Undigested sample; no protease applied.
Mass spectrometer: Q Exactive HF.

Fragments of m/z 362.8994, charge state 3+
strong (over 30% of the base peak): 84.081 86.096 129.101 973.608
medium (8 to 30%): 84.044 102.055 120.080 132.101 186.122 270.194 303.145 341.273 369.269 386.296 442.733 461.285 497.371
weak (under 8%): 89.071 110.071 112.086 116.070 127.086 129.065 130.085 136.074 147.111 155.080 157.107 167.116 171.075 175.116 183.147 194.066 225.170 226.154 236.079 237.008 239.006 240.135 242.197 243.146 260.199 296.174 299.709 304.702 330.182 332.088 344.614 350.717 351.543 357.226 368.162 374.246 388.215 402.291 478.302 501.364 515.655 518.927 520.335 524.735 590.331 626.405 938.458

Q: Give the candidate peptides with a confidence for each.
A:
#1 RIVKESGGKL (prob. 99%)

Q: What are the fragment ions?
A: 132.101 = y(1)+; 260.199 = y(2)+; 374.246 = y(4)+; 461.285 = y(5)+; 590.331 = y(6)+; 270.194 = b(2)+; 369.269 = b(3)+; 497.371 = b(4)+; 626.405 = b(5)+; 357.226 = b(6)++; 478.302 = b(9)++; 350.717 = y(7)-H2O++; 127.086 = b(2)-NH3++; 304.702 = b(5)-H2O++; 242.197 = a(2)+; 341.273 = a(3)+; 243.146 = int(GGK); 330.182 = int(SGGK); 84.044 = imm E-H2O; 84.081 = imm K-NH3; 86.096 = imm L/I; 102.055 = imm E; 112.086 = imm R-NH3

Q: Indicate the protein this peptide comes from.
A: Bromodomain-containing protein 7 (BRD7, Q9NPI1), residues 320 to 329.

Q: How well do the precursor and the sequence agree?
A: theoretical_mz=362.8925; error=+19.0 ppm.

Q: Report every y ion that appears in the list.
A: y1, y2, y4, y5 and y6.